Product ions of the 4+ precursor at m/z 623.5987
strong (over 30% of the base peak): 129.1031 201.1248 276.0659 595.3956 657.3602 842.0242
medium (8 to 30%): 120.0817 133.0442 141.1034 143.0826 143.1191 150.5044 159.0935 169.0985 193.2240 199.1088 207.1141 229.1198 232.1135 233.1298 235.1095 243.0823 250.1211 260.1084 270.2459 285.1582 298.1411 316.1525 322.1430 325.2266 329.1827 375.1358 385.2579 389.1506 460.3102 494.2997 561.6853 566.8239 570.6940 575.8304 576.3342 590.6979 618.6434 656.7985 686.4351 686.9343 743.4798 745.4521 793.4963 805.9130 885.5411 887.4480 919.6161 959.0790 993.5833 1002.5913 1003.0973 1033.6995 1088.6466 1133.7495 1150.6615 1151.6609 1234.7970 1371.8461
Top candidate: VC[Carbamidomethyl]DLSFSPTIHTTLPVKPLPLR
Assignment confidence: 99%
Mods: carbamidomethylation on C2; Monoisotopic mass: 2490.3669 Da; Error: -0.5 ppm; Cleavages seen: 13 of 21; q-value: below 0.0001; Source protein: CCR4-NOT transcription complex subunit 3 (LOC113491996, A0A7E5V9U4); Location: 298-319; Protein's organism: Trichoplusia ni; Neutral mass: 2490.366 Da; Residues the ladder does not order: V1-C2, T9-I10, T13-L14, P15-K17, P18-L19, P20-R22
Explained peaks: 385.2579 -> y3 | 595.3956 -> y5 | 919.6161 -> y8 | 460.3102 -> y8^2 | 1133.7495 -> y10 | 1234.7970 -> y11 | 1371.8461 -> y12 | 686.4351 -> y12^2 | 793.4963 -> y14^2 | 842.0242 -> y15^2 | 561.6853 -> y15^3 | 885.5411 -> y16^2 | 590.6979 -> y16^3 | 959.0790 -> y17^2 | 1002.5913 -> y18^2 | 260.1084 -> b2 | 375.1358 -> b3 | 993.5833 -> y18-18^2 | 232.1135 -> a2 | 298.1411 -> DLS-18 internal | 316.1525 -> DLS internal | 322.1430 -> SFS internal | 325.2266 -> PVK internal | 389.1506 -> C[Carbamidomethyl]DL internal | 120.0817 -> imm(F) | 133.0442 -> imm(C(cam)) | 686.9343 -> y12^2+i | 1003.0973 -> y18^2+i

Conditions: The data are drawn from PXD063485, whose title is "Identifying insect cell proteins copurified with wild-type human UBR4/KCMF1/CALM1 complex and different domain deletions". Derived from Trichoplusia ni. Sample conditions: strain: High Five cells; material: purified recombinant human UBR4/KCMF1/CALM1 complex with copurified insect proteins; extract: HisTrap affinity and size-exclusion purification. Proteolysis: trypsin. Fragmentation was carried out by HCD, with Orbitrap Exploris 480 as the instrument.